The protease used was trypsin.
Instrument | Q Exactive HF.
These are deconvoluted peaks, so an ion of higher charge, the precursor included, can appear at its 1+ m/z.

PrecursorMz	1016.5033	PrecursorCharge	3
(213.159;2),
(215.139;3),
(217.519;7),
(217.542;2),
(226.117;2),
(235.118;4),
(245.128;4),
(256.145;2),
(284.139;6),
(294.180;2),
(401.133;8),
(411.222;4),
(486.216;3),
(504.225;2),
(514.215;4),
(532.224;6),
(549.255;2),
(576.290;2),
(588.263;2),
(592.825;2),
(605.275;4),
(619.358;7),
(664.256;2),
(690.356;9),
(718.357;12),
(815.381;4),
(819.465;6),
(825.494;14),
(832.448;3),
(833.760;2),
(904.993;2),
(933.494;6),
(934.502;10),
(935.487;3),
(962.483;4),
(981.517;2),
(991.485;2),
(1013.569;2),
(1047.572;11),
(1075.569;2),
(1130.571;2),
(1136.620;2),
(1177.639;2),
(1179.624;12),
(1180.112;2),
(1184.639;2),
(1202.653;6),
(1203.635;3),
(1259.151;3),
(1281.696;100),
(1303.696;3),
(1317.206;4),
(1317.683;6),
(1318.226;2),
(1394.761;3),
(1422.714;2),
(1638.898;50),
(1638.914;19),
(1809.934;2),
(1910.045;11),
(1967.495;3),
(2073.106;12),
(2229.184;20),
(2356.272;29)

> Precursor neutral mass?
With 1.00728 as the proton mass, (m/z − 1.00728) × 3 = 3046.488 Da.

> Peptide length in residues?
A total of 26 residues.

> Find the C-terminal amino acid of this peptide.
Arginine [R].

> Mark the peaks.
y5 = 619.36 | y7 +SL = 819.47 | y8 +D = 934.50 | y9 +L = 1047.57 | y10 +H = 1184.64 | y10++ = 592.83 | y11 +P = 1281.70 | y12 +I = 1394.76 | y14 +PF = 1638.90 | y16++ +GL = 904.99 | y17 +T = 1910.05 | y18 +Y = 2073.11 | y20 +PW = 2356.27 | b5 = 532.22 | y2-NH3 = 245.13 | b4-H2O = 401.13 | b5-H2O = 514.22 | a5 = 504.23 | int. PH = 235.12 | int. PW-CO = 256.15 | int. PW = 284.14 | int. PWYTGL = 718.36

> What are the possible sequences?
ESSDLC[Carbamidomethyl]PWYTGLPFIPHLDSLPIFSR (99%)

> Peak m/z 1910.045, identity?
The peak at m/z 1910.045 is y17: the last 17 residues (TGLPFIPHLDSLPIFSR), charge 1+.

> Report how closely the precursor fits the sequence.
The error is -0.6 ppm relative to the theoretical m/z of 1016.5039.

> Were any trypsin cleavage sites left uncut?
Missed sites: 0.

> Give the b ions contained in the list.
b5.